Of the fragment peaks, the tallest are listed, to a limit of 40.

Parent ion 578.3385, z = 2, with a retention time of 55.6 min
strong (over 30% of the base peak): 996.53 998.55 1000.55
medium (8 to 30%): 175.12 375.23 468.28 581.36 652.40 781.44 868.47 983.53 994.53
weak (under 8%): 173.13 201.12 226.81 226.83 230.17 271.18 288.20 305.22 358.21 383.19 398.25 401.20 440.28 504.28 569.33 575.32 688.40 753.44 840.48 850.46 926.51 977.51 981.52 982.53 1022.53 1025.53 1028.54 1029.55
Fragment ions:
| m/z | ion |
|---|---|
| 175.12 | y1 |
| 271.18 | y2-NH3 |
| 288.20 | y2 |
| 305.22 | tag ion |
| 358.21 | y3-NH3 |
| 375.23 | y3 |
| 401.20 | internal-LAES |
| 440.28 | a1 |
| 468.28 | b1 |
| 504.28 | y4 |
| 569.33 | parent-H2O++ |
| 575.32 | y5 |
| 581.36 | b2 |
| 652.40 | b3 |
| 688.40 | y6 |
| 753.44 | a4 |
| 781.44 | b4 |
| 840.48 | a5 |
| 850.46 | b5-H2O |
| 868.47 | b5 |
Assignment: (tmtpro)-YLAESLR (0.50); (tmtpro)-YLAESIR (0.50)
Observed mass: 1154.662 Da

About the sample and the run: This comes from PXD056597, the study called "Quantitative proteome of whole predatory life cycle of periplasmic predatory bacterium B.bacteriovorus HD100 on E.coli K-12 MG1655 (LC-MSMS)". In terms of species, the sample is from Bdellovibrio bacteriovorus HD100. The sample: strain: HD100 and K-12 MG1655; material: cell pellet; genotype: wild type; medium: Ca/HEPES buffer. Protein cleavage by trypsin. The mass spectrometer was Orbitrap Fusion Lumos.